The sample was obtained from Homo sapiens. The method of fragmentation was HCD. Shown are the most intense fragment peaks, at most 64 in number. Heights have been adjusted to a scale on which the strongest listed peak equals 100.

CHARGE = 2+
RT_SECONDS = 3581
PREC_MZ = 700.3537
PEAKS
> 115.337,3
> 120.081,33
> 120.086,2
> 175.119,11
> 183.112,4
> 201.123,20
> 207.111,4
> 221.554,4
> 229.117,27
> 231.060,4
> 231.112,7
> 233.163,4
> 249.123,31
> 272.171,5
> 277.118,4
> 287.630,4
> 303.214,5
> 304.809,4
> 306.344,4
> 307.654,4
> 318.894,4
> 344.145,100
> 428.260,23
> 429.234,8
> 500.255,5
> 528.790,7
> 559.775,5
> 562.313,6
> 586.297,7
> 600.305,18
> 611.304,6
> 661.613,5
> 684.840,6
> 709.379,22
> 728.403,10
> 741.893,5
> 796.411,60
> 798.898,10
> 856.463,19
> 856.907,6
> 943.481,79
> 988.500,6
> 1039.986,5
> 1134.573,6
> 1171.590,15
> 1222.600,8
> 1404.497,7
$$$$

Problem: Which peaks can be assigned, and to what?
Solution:
175.119  y1 +R
303.214  y2 +K
562.313  y4 +MQ
709.379  y5 +F
796.411  y6 +S
943.481  y7 +F
528.790  y8^2+ +L
1171.590  y9 +D
586.297  y9^2+
229.117  b2 +LD
344.145  b3 +D
201.123  a2
231.060  int DD
120.081  imm. F

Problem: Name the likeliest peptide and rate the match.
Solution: LDDLFSFMQKR [99%]

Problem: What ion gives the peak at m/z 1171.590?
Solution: The peak at m/z 1171.590 belongs to y9, i.e. the last 9 residues (DLFSFMQKR), charge 1+.

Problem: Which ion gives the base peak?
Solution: The peak at m/z 344.145 belongs to b3, i.e. the first 3 residues (LDD), charge 1+.

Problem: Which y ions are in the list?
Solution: y1, y2, y4, y5, y6, y7, y8 and y9.

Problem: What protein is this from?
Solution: AT-rich interactive domain-containing protein 3A (ARID3A, Q99856), residues 245 to 255 (not unique: other genes encoding it, 1).